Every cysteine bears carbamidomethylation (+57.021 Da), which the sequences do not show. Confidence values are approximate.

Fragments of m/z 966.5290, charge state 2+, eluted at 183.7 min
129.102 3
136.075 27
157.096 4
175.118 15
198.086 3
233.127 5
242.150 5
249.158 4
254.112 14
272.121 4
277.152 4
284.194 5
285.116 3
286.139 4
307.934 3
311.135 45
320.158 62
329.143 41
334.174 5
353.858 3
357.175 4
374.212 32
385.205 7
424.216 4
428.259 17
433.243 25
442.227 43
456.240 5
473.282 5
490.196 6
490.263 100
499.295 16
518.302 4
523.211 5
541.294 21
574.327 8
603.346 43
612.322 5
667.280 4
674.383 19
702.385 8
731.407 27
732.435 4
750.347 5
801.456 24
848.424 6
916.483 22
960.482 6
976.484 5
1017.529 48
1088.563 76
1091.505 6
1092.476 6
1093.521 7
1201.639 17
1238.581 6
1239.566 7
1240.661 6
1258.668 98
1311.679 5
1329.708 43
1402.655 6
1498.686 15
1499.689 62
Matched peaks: 129.10 = a1, 136.08 = Imm-Y, 157.10 = b1, 175.12 = y1, 242.15 = internal-GLA, 249.16 = internal-YI-CO, 277.15 = internal-YI, 284.19 = internal-IGL, 320.16 = b2, 334.17 = internal-YIG, 374.21 = y3, 433.24 = b3, 473.28 = y4, 490.26 = b4, 574.33 = y5, 603.35 = b5, 674.38 = b6, 702.39 = y6, 731.41 = b7, 801.46 = y7, 916.48 = y8, 1017.53 = y9, 1088.56 = y10, 1201.64 = y11, 1240.66 = y12-H2O, 1258.67 = y12, 1329.71 = y13
Sequence: (+43.01)-LYIGLAGLATDVQTVAQR
How sure: 99%
Modifications: carbamylation on the N-terminus
Calculated mass: 1931.0476 Da
Cleavages seen: 16 of 17
Protein's organism: Homo sapiens
Measured neutral mass: 1931.043 Da

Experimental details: The sample originates from Homo sapiens. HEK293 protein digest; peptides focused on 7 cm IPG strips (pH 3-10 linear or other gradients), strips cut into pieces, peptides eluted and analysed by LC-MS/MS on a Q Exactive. Experimental condition: run type: fraction series; strain: HEK293; material: cells; dose: 1 mg peptide; fraction: 02. Cleavage enzyme: trypsin. Ions fragmented via HCD.